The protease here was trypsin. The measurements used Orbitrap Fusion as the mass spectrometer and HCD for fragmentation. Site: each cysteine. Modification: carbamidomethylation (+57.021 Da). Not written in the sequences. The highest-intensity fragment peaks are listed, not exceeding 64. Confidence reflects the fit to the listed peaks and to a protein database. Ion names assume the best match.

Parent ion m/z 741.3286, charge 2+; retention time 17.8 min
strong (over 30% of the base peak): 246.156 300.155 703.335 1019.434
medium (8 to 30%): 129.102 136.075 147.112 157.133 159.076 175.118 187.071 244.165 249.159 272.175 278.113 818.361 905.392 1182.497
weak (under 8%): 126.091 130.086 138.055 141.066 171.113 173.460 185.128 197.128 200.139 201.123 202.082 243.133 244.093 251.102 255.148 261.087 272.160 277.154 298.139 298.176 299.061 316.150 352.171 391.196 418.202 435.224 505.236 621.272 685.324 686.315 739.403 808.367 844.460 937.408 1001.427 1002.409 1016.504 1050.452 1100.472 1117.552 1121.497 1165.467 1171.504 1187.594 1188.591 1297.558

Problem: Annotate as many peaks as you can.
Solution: 703.335 y_7, 1019.434 y_10, 246.156 y_2, 300.155 b_3, 136.075 Y immonium, 905.392 y_9, 187.071 b_2, 1182.497 y_11, 818.361 y_8, 249.159 internal-LY-28, 175.118 y_1, 278.113 internal-YN, 159.076 a_2, 1002.409 y_10-17, 418.202 y_4, 505.236 y_5, 272.160 a_3, 202.082 internal-NS, 244.093 internal-GDA, 277.154 internal-LY, 1165.467 y_11-17, 685.324 y_7-18, 243.133 internal-EL, 352.171 y_7^2, 391.196 internal-LYN, 686.315 y_7-17, 1001.427 y_10-18

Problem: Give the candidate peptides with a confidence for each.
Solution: GELYNSDPTSGDAR, confident, 99%

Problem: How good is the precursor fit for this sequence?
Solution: The error is -0.2 ppm, given a calculated m/z of 741.3288.

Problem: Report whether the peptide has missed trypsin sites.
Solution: No site was missed.